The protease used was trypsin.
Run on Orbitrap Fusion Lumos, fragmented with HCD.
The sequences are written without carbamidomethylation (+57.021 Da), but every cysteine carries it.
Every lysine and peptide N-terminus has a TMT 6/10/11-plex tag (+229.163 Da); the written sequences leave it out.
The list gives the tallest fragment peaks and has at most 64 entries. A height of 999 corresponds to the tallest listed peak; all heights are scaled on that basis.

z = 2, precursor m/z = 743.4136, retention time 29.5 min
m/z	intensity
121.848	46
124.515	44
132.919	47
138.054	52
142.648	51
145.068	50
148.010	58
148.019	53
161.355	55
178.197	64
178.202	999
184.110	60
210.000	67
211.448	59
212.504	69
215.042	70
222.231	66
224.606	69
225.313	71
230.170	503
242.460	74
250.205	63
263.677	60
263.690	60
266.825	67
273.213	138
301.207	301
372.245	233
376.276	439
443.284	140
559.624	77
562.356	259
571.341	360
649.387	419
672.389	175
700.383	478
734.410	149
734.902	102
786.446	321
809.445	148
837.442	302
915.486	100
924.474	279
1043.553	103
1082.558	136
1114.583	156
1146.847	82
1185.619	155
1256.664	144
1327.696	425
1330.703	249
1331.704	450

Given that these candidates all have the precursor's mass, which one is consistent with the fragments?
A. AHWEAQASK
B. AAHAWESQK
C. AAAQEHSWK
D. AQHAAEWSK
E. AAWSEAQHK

C, sequence AAAQEHSWK.

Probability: 0.99
Fragment ions: 376.276 y1; 562.356 y2; 649.387 y3; 786.446 y4; 915.486 y5; 1043.553 y6; 1114.583 y7; 1185.619 y8; 301.207 b1; 372.245 b2; 443.284 b3; 571.341 b4; 700.383 b5; 837.442 b6; 924.474 b7; 273.213 a1; 672.389 a5; 809.445 a6; 734.410 parent-H2O^2; 734.902 parent-NH3^2; 230.170 cleaved tag